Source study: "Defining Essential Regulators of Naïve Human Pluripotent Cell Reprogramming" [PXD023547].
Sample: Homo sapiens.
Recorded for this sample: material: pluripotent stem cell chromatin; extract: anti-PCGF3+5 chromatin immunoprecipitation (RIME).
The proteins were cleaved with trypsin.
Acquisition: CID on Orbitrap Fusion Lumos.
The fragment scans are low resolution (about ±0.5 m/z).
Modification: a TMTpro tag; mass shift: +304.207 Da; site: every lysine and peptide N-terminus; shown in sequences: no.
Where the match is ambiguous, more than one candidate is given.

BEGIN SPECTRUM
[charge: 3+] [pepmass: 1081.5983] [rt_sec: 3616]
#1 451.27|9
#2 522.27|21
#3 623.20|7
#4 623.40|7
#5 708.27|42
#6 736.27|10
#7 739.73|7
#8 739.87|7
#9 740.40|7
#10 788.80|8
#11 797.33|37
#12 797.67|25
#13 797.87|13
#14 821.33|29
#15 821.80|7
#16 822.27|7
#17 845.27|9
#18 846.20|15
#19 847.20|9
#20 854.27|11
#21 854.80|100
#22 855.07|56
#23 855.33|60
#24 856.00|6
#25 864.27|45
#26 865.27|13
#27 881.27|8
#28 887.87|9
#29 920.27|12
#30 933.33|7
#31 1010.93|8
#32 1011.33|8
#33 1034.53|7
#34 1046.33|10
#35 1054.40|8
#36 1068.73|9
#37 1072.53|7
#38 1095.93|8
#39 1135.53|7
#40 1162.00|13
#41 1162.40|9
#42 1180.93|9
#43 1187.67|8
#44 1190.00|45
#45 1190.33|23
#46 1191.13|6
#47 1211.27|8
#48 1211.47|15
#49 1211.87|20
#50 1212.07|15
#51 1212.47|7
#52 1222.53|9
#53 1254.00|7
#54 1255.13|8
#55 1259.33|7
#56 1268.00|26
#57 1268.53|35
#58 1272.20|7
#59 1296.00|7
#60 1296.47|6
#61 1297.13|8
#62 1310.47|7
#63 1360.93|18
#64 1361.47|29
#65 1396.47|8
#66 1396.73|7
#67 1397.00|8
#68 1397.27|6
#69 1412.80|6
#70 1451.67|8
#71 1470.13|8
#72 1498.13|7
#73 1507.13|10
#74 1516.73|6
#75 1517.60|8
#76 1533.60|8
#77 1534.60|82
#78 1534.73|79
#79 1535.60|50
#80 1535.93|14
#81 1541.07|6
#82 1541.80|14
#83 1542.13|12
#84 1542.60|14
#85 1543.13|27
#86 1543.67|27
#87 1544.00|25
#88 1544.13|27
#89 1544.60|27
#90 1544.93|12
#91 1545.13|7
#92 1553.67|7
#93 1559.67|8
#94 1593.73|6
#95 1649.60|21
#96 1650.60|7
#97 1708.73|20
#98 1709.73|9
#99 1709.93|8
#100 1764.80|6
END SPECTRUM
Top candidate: NGFIQS[-18.0106]LKDDPSQSTNVLGEAK
Reliability: highly likely
Next best: n/a
Mods: dehydration on S6
Theoretical neutral mass: 3241.7764 Da
Error: -1.0 ppm
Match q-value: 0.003
Organism: Staphylococcus aureus
Measured neutral mass: 3241.773 Da
Fragment assignments:
451.27,y1
522.27,y2
623.20,b3
708.27,y4
736.27,b4
739.73,b8²⁺
797.33,b9²⁺
821.33,y5
854.80,b10²⁺
864.27,b5
865.27,b5+i
920.27,y6
933.33,b6
1010.93,b13²⁺
1034.53,y7
1046.33,b7
1054.40,b14²⁺
1095.93,b15-H2O²⁺
1135.53,y8
1162.00,b16²⁺
1190.00,y17²⁺
1211.87,b17²⁺
1222.53,y9
1254.00,y18²⁺
1268.53,b18²⁺
1296.47,b19²⁺
1310.47,y19²⁺
1361.47,b20²⁺
1396.47,b21²⁺
1412.80,y21²⁺
1516.73,y12-H2O
1517.60,y12-NH3
1534.60,y12
1593.73,b9
1649.60,y13
1650.60,y13+i
1708.73,b10
1709.73,b10+i
1764.80,y14